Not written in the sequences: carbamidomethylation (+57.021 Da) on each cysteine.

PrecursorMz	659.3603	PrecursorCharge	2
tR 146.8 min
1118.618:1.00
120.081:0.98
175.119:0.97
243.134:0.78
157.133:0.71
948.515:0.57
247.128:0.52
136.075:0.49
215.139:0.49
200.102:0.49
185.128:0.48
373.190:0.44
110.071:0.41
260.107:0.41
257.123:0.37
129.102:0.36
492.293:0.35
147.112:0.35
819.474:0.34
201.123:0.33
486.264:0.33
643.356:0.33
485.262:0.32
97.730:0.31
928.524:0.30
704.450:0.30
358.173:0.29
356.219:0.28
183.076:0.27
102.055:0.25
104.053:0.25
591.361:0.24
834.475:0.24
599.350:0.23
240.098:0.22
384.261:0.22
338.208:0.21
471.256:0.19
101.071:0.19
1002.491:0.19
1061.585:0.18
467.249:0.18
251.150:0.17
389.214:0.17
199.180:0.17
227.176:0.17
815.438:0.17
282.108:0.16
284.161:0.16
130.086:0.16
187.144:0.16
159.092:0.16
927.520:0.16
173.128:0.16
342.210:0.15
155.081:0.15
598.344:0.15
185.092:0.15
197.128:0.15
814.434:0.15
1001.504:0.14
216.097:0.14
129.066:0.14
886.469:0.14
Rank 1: AQGLEDLVGIFR [0.99]
Intensity explained: 33%
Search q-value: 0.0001
Measured neutral mass: 1316.706 Da
Order taken from the database: A1-Q2, G9-F11
What each peak is: imm Q = 101.07, imm E = 102.06, imm F = 120.08, y1 = 175.12, b2-NH3 = 183.08, b2 = 200.10, b3-NH3 = 240.10, b3 = 257.12, y4 = 492.29, y5 = 591.36, y6 = 704.45, y7 = 819.47, y8 = 948.52, y10 = 1118.62

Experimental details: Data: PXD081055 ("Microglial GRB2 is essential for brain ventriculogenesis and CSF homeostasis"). The origin of the sample is Mus musculus. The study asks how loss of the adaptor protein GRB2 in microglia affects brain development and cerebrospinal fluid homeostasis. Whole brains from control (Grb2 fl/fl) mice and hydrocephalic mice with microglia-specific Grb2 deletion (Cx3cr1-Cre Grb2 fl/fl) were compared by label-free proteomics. Digestion of the proteins employed trypsin. Acquisition: HCD on Q Exactive Plus.